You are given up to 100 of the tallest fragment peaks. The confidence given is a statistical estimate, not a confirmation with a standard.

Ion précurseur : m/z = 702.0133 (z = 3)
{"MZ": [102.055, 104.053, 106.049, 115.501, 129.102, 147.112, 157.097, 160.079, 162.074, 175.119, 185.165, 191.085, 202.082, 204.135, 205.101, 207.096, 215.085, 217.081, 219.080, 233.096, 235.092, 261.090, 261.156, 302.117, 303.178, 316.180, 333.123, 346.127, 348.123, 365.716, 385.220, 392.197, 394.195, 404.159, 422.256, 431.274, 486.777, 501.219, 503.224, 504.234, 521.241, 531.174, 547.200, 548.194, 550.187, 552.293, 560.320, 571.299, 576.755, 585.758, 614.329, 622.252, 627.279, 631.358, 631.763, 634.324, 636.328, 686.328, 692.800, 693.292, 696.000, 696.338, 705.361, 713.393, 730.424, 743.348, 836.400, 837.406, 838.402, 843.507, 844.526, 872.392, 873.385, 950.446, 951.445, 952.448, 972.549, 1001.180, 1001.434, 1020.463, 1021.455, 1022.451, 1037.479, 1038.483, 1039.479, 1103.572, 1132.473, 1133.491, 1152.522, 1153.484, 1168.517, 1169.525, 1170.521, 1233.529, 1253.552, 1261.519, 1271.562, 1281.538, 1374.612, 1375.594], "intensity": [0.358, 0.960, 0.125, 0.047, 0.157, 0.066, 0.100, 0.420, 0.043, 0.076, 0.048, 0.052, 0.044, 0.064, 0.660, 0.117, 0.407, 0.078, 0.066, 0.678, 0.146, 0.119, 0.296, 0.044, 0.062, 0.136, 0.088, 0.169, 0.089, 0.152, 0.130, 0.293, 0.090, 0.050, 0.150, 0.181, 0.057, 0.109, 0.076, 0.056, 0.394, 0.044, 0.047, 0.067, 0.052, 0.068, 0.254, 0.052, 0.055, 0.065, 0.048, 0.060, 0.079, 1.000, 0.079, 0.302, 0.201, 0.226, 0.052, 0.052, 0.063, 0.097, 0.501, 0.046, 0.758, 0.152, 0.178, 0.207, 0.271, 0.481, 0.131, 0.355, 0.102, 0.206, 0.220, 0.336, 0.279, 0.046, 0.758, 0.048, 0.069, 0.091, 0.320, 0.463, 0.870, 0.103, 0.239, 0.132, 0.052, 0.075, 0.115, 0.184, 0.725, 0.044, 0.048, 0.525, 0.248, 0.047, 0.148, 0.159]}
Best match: RIDWDGEEMELVAEKQR, probability 0.99
Molecular formula: C89H142N26O31S
Calculated monoisotopic mass: 2103.0055 Da
Share of listed intensity explained: 40%
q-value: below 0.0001
Protein: CBS domain-containing protein (MMP1016, Q6LYH5)
Stretches of unproven order: R1-D3
Assigned peaks: 175.119 [y1 +R]; 303.178 [y2 +Q]; 431.274 [y3 +K]; 560.320 [y4 +E]; 631.358 [y5 +A]; 316.180 [y5^2]; 730.424 [y6 +V]; 365.716 [y6^2]; 843.507 [y7 +L]; 422.256 [y7^2]; 972.549 [y8 +E]; 486.777 [y8^2]; 552.293 [y9^2 +M]; 385.220 [b3 +RID]; 571.299 [b4 +W]; 686.328 [b5 +D]; 743.348 [b6 +G]; 872.392 [b7 +E]; 1001.434 [b8 +E]; 501.219 [b8^2]; 1132.473 [b9 +M]; 1261.519 [b10 +E]; 1374.612 [b11 +L]; 614.329 [y5-NH3]; 713.393 [y6-NH3]; 622.252 [b10-H2O^2]; 1233.529 [a10]; 696.000 [prec-H2O^3]; 696.338 [prec-NH3^3]; 102.055 [immonium E]; 104.053 [immonium M]
Probable second peptide in the scan: MTMSNMAIEMGGK [z=2] - 147.112 [y1]; 204.135 [y2]; 233.096 [b2]; 261.156 [y3]; 392.197 [y4]; 521.241 [y5]; 634.324 [y6]; 705.361 [y7]; 836.400 [y8]; 950.446 [y9]; 1037.479 [y10]; 1168.517 [y11]

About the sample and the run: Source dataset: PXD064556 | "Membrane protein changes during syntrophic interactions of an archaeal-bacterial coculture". Organisms in this study: Nitratidesulfovibrio vulgaris str. Hildenborough and Methanococcus maripaludis S2. Experimental condition: treatment: monoculture; material: whole cells; medium: CCMA medium, anaerobic, 37 °C; time: stationary phase. The proteins underwent trypsin digestion. Acquired on Orbitrap Exploris 480 with HCD.